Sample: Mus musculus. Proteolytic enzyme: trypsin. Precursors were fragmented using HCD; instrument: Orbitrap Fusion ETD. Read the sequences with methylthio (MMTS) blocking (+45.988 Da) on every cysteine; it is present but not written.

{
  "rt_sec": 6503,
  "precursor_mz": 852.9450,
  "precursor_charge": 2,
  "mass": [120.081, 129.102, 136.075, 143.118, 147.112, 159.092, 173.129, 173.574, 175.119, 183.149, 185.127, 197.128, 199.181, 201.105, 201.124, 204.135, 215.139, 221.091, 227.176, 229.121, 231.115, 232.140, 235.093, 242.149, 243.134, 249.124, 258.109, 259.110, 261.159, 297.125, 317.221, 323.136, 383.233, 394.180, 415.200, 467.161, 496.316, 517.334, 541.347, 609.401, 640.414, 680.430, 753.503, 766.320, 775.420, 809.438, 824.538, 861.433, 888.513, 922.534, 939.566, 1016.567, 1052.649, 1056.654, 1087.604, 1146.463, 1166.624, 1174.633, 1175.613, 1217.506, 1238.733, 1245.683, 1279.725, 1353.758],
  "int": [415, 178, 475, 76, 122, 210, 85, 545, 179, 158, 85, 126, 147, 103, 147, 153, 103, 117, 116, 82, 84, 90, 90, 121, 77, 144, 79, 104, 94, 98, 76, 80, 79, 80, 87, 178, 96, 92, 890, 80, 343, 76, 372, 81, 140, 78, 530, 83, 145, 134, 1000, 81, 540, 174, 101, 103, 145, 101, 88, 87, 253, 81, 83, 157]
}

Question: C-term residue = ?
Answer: Arginine, symbol R.

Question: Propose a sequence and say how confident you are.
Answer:
1. YGMDWLDALVPVLGR: very strong, 99%

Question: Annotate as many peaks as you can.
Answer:
175.119: y1
232.140: y2
541.347: y5
640.414: y6
753.503: y7
824.538: y8
939.566: y9
1052.649: y10
1238.733: y11
1353.758: y12
221.091: b2
467.161: b4
766.320: b6
922.534: y9-17
185.127: AL internal
197.128: VP internal
201.124: LD-28 internal
229.121: LD internal
415.200: DWL internal
136.075: imm Y
159.092: imm W

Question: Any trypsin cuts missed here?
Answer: No missed sites.